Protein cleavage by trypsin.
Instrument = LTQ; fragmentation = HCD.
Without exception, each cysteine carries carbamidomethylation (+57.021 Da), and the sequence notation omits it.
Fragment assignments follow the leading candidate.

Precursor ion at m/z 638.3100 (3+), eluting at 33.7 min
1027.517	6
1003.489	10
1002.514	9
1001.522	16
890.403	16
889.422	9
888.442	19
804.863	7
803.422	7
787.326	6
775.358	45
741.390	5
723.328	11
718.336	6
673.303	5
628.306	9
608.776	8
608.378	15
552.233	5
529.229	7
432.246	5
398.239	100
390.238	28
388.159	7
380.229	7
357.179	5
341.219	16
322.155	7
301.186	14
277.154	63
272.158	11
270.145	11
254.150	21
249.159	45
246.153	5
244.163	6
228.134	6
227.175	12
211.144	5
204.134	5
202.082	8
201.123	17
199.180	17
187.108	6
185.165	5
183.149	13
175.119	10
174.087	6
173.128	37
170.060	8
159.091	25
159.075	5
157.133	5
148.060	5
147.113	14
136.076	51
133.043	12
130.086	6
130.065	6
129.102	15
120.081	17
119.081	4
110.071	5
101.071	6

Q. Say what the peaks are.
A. y1 +K = 147.113; y2 +G = 204.134; y3 +P = 301.186; y4 +P = 398.239; y6 +PI = 608.378; y10 = 1027.517; b2 +NS = 202.082; b3 +W = 388.159; y1-H2O = 129.102; y1-NH3 = 130.086; y2-NH3 = 187.108; y4-H2O = 380.229; a2 = 174.087; imm(Q) = 101.071; imm(C(cam)) = 133.043; imm(W) = 159.091

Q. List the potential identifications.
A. NSWQDGVVGTTCPIPPGK, very strong

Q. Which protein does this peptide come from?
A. At4g22010 (SKS4, O65449), residues 90 to 107; number of other genes with the same peptide: 1.

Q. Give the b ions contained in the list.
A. b2 and b3.

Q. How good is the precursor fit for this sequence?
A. Since the calculated m/z is 638.3122, the error works out to -3.5 ppm.